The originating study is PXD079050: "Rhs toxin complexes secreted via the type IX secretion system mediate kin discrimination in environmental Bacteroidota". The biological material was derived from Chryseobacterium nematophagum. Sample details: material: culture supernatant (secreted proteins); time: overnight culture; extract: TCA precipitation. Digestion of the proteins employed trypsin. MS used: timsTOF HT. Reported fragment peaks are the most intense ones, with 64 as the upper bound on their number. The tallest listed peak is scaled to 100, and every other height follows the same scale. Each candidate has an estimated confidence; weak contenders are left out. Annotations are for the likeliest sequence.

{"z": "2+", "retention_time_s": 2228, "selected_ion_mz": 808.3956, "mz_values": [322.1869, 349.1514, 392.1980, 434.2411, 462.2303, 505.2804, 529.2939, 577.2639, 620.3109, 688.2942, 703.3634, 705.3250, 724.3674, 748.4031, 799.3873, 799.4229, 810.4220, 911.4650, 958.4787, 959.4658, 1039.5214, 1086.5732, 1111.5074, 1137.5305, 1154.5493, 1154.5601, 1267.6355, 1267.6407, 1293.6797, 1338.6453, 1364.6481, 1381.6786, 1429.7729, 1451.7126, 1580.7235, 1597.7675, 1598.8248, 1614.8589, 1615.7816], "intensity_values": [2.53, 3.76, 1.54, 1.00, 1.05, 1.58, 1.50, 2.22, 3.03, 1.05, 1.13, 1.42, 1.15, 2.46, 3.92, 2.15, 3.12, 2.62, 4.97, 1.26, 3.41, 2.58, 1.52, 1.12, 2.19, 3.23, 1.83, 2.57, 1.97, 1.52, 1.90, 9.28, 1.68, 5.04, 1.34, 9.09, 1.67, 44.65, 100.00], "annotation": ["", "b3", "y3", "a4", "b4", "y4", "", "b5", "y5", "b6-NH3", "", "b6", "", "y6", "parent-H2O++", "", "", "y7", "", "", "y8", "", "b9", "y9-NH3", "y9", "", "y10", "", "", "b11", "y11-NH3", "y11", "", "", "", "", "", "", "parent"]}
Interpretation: YANIDQYKDLNMK
Est. probability: 0.99
Modified residues: none
Chemical formula: C71H110N18O23S
Matched intensity: 62%
Backbone bonds with an ion: 10 of 12
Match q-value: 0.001
Measured neutral mass: 1614.777 Da
Cleavage: one end was not made by the enzyme